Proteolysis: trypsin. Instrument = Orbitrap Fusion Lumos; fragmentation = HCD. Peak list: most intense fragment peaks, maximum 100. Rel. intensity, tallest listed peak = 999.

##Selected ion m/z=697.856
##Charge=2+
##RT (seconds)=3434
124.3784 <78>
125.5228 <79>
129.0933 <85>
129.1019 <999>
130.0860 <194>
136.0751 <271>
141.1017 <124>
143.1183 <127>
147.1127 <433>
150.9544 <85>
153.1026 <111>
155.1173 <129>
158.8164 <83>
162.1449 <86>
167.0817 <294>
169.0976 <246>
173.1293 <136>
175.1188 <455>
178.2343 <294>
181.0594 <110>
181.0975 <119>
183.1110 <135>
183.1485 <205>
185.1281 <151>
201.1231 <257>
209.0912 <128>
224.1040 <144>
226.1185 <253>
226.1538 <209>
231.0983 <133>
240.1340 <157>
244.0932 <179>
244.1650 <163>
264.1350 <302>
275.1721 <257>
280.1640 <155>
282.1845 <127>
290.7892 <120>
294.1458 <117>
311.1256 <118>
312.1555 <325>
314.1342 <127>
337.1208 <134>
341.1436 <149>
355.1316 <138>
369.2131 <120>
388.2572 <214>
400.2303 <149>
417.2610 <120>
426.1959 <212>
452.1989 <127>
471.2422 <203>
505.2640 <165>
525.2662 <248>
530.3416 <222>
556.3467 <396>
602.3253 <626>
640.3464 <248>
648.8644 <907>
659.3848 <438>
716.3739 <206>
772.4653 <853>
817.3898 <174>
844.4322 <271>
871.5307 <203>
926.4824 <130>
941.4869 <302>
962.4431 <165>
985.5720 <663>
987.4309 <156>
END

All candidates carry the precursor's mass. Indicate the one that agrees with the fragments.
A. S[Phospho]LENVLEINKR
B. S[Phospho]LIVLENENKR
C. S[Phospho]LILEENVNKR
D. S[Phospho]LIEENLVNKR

Candidate A. The b and y ion matches total 7 for A, 2 for B, 2 for C and 2 for D.

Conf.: firm, 99%
Annotated peaks: precursor-H3PO4²⁺ at 648.86, y6 at 772.47, y8 at 985.57, y1 at 175.12, y5 at 659.38, b3-H3PO4 at 312.16, b5-H3PO4 at 525.27, y4 at 530.34, b4-H3PO4 at 426.20, y7 at 871.53, y3-NH3 at 400.23, b2-H3PO4 at 183.11, y3 at 417.26